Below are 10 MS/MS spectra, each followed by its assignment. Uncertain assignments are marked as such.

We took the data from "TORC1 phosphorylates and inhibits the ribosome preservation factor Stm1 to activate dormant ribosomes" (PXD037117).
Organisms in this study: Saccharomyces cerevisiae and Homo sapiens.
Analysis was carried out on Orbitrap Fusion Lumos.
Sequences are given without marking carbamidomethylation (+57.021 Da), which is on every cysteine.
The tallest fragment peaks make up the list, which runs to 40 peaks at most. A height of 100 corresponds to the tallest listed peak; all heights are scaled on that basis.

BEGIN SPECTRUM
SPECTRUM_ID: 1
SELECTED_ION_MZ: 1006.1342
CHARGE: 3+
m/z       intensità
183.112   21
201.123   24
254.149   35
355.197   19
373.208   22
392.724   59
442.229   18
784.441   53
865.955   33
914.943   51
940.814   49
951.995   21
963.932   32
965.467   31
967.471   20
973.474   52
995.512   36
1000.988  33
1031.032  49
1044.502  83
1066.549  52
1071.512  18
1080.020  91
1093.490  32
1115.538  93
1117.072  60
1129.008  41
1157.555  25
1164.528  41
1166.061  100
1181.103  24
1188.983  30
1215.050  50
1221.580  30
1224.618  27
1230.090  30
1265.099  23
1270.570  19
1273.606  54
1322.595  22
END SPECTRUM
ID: no peptide assigned

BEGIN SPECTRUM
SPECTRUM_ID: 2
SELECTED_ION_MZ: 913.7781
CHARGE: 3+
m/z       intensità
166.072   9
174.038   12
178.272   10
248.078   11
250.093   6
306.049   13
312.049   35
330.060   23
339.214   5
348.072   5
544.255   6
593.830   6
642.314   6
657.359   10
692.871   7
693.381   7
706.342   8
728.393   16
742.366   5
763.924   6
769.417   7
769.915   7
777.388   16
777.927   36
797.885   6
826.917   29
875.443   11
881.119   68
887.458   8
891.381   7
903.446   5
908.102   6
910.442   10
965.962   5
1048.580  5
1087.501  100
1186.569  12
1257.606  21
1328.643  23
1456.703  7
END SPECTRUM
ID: no peptide assigned

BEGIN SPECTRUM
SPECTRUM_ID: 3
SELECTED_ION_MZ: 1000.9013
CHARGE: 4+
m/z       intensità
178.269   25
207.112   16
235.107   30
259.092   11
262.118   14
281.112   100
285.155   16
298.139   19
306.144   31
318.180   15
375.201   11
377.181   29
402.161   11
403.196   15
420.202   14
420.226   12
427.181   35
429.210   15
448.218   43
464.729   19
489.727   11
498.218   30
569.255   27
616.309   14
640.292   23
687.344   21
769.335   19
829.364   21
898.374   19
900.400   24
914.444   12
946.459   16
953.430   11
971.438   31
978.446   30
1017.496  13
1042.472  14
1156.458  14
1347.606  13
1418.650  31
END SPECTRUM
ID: unknown

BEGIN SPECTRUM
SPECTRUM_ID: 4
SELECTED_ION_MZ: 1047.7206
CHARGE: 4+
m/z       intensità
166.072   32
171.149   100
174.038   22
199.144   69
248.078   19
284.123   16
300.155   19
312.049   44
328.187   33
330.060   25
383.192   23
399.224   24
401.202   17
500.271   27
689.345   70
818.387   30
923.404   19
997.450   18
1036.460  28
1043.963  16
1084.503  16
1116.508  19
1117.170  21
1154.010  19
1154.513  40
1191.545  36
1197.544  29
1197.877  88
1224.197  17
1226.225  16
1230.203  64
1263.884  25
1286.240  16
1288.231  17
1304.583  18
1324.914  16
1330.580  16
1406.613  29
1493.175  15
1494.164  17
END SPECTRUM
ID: no reliable match

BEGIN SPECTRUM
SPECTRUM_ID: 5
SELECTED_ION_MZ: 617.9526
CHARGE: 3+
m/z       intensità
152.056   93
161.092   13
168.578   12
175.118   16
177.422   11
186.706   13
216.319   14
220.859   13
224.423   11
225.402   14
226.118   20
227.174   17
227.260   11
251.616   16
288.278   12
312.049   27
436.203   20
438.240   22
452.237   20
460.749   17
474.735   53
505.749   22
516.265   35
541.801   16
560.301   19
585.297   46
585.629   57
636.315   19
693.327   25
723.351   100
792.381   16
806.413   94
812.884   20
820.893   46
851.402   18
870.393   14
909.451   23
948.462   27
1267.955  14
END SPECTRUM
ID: IGGTHSGLT[Phospho]PQSSISSDK (confidence 50%) or IGGTHS[Phospho]GLTPQSSISSDK (confidence 35%) or IGGT[Phospho]HSGLTPQSSISSDK (confidence 15%)
Positional isomers that this scan does not fully resolve.
Explained peaks under the best match: 723.351 [b8], 806.413 [b9-H3PO4], 585.629 [parent-H3PO4^3+ isotope], 474.735 [y9^2+], 585.297 [parent-H3PO4^3+], 820.893 [y17-H3PO4^2+], 516.265 [b11-H3PO4^2+], 948.462 [y9], 436.203 [y4], 226.118 [internal PQ], 452.237 [b10-H3PO4^2+], 812.884 [y15^2+], 636.315 [y6], 851.402 [y8], 792.381 [y16-H3PO4^2+]

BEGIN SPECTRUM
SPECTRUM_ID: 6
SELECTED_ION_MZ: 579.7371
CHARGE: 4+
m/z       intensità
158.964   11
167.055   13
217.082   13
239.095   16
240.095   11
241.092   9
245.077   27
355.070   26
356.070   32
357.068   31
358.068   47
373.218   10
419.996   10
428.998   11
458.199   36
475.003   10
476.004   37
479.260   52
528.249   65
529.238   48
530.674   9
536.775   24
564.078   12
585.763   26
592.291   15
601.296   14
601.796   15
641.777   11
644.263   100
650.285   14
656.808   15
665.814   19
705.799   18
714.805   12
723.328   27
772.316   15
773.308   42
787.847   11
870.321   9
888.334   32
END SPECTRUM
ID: unknown

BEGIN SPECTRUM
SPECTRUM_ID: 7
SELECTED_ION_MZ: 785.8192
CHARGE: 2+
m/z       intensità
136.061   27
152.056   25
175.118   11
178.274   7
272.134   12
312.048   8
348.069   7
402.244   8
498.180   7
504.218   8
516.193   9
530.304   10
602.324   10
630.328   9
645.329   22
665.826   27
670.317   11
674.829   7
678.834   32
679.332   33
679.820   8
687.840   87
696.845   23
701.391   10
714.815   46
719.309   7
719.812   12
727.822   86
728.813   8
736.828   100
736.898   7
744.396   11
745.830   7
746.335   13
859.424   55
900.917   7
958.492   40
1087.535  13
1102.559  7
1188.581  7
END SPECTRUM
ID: DRS[Phospho]YTS[Phospho]VAELNR (confidence 65%) or DRS[Phospho]YT[Phospho]SVAELNR (confidence 20%) or DRSYT[Phospho]S[Phospho]VAELNR (confidence 10%)
Positional isomers that this scan does not fully resolve.
Explained peaks under the best match: 736.828 [parent-H3PO4^2+], 272.134 [b2], 175.118 [y1], 602.324 [y5], 701.391 [y6], 504.218 [b4-H3PO4], 402.244 [y3]

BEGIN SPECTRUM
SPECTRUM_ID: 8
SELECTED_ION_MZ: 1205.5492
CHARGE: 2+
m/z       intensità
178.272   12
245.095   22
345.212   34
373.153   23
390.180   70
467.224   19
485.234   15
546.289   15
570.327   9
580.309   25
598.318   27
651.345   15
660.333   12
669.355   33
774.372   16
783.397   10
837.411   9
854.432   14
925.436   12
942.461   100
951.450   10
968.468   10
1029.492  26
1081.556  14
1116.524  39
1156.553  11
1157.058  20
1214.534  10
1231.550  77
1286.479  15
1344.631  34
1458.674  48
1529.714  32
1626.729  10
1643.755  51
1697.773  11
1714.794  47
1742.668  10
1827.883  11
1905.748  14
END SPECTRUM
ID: SGS[Phospho]IGTLANANIDSSPANNSNPTK (confidence 50%) or S[Phospho]GSIGTLANANIDSSPANNSNPTK (confidence 45%)
Positional isomers that this scan does not fully resolve.
Explained peaks under the best match: 942.461 [y9], 1231.550 [y12], 1643.755 [y16], 1458.674 [y14], 1714.794 [y17], 1116.524 [y11], 345.212 [y3], 1344.631 [y13], 669.355 [b8-H3PO4], 1529.714 [y15], 598.318 [b7-H3PO4], 1029.492 [y10], 1157.058 [parent-H3PO4^2+ isotope], 774.372 [y7], 485.234 [b6-H3PO4], 546.289 [y5], 1081.556 [b12-H3PO4], 854.432 [b10-H3PO4], 925.436 [y9-NH3], 660.333 [y6], 1156.553 [parent-H3PO4^2+], 1827.883 [y18], 1697.773 [y17-NH3], 783.397 [b9-H3PO4], 968.468 [b11-H3PO4], 1214.534 [y12-NH3], 1626.729 [y16-NH3]

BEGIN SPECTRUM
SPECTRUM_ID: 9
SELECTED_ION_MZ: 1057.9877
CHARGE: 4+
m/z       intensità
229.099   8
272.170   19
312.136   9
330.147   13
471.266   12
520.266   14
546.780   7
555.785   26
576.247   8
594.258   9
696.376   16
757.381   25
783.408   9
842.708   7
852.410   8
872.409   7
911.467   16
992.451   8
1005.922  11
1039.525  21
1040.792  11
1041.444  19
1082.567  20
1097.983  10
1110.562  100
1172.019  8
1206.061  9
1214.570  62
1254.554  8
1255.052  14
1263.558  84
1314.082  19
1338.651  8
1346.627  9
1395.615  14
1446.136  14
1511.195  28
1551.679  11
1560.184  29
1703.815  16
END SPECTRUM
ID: no peptide assigned

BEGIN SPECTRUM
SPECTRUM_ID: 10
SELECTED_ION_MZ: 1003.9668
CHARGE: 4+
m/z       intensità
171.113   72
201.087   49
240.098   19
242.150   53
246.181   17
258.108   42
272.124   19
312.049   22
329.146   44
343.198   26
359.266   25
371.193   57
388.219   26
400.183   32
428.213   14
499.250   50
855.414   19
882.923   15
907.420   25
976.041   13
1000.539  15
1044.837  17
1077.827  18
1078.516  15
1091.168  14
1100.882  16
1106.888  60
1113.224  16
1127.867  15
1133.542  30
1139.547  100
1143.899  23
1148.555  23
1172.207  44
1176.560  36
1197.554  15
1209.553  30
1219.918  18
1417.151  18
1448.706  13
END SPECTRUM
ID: no confident match